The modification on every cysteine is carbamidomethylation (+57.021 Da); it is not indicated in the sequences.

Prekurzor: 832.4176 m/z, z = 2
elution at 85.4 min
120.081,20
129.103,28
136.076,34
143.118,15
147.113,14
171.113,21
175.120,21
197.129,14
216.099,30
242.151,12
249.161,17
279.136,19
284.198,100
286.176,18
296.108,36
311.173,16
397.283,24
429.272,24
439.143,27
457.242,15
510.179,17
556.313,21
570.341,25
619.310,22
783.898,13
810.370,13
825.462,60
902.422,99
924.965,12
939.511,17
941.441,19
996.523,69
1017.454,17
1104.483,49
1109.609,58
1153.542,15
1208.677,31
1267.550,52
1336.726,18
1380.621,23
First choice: GLILYSDPADTGGQEK [secure]
Mods: none; Error: +6.3 ppm; Matched intensity: 46%; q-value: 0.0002; Source protein: Aminopeptidase NAALADL1 (NEMVEDRAFT_v1g99196, A7RZU1); Position in protein: 145-160; Species: Nematostella vectensis; Order not shown by the fragments: G1-L2, P8-D10, T11-E15
Annotated peaks:
mz,ion
284.198,b3
902.422,y9
1267.550,y12
1104.483,y11
136.076,Imm-Y
216.099,int(TGG)
129.103,y1-H2O
397.283,b4
1380.621,y13
619.310,y6
171.113,b2
1017.454,y10
143.118,a2
147.113,y1

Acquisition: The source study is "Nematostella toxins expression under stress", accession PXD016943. The origin of the sample is Nematostella vectensis. Protease used: trypsin. Measured on Q Exactive (HCD).